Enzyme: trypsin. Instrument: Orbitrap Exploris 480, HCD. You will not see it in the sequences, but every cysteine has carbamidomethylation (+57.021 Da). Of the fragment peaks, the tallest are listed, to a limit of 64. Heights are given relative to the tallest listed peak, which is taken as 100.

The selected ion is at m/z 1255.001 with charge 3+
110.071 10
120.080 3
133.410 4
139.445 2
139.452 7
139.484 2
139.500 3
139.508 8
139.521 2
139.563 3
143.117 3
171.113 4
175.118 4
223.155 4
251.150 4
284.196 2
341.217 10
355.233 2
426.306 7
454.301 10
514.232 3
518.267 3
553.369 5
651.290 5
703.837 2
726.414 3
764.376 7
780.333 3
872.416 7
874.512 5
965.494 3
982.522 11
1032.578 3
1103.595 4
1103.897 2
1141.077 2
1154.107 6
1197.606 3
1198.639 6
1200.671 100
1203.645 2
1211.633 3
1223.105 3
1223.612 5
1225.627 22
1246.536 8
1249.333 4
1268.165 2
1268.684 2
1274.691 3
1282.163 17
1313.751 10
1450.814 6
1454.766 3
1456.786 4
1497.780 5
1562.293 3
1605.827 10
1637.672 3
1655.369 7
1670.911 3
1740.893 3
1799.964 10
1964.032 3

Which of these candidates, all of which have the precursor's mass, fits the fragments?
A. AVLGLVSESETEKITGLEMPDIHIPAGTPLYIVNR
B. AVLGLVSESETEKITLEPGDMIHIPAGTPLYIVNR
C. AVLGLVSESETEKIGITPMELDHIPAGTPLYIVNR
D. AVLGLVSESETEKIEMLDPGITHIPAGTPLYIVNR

It is B, AVLGLVSESETEKITLEPGDMIHIPAGTPLYIVNR.

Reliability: 99%
Explained peaks: 1200.671 = y11, 1225.627 = b23++, 1282.163 = b24++, 982.522 = y18++, 454.301 = b5, 1313.751 = y12, 1799.964 = b17, 110.071 = imm(H), 1605.827 = y29++, 341.217 = b4, 1655.369 = y30++, 426.306 = a5, 1450.814 = y13, 1154.107 = y21++, 651.290 = internal-PGDMIH, 1497.780 = y27++, 553.369 = b6, 874.512 = y7, 251.150 = internal-IH, 1456.786 = b14, 223.155 = internal-IH-CO, 1103.595 = y20++, 1249.333 = prec-NH3+++, 171.113 = b2, 175.118 = y1, 1562.293 = y28++, 1670.911 = b16, 1964.032 = y18, 1032.578 = y9, 143.117 = a2, 1197.606 = b12-H2O, 514.232 = internal-PGDMI, 1274.691 = y23++, 284.196 = b3